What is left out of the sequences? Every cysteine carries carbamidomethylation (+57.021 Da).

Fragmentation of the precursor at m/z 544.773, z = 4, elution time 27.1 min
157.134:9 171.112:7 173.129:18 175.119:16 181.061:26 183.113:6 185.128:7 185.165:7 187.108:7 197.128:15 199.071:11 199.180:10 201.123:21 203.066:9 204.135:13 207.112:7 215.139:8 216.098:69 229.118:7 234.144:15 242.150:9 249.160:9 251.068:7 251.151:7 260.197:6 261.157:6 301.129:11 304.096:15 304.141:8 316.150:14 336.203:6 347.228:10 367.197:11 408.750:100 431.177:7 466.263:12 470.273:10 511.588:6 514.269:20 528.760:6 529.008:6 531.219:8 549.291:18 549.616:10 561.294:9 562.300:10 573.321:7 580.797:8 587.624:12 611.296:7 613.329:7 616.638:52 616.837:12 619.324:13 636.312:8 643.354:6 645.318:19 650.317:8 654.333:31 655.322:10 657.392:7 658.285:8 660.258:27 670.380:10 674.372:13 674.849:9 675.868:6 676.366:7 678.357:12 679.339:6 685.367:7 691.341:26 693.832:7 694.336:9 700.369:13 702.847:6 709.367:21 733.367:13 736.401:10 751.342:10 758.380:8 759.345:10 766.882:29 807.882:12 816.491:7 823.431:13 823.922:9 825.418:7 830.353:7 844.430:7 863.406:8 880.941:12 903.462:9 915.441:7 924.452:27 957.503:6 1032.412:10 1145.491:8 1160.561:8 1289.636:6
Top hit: SQISDLDKENDDLRAELSK
Estimated probability: 99%
Next best: nothing close
Modified residues: none
Share of listed intensity explained: 49%
Bond coverage: 12 of 18
Neutral mass: 2175.063 Da
Fragment annotation: y2 = 234.144 | y3 = 347.228 | y7 = 816.491 | y7++ = 408.750 | y8++ = 466.263 | y10++ = 580.797 | y11 = 1289.636 | y11++ = 645.318 | y12++ = 709.367 | y13++ = 766.882 | y13+++ = 511.588 | y14++ = 823.431 | y14+++ = 549.291 | y15++ = 880.941 | y15+++ = 587.624 | y16++ = 924.452 | y16+++ = 616.638 | y17+++ = 654.333 | b2 = 216.098 | b7 = 759.345 | b16++ = 915.441 | y11-H2O++ = 636.312 | y12-H2O++ = 700.369 | y13-NH3++ = 758.380 | b2-NH3 = 199.071 | int. IS-CO = 173.129 | int. IS-H2O = 183.113 | int. IS = 201.123 | int. SD = 203.066 | int. DL = 229.118 | int. QI = 242.150 | int. ISD = 316.150 | int. SDLD = 431.177 | int. LRAE = 470.273

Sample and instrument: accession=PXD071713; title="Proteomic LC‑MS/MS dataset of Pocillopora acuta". The sample was prepared from Pocillopora acuta. The sample: material: whole larvae (pool of 10); time: planula larva. Digest: trypsin. Instrument and fragmentation method: Q Exactive HF, HCD.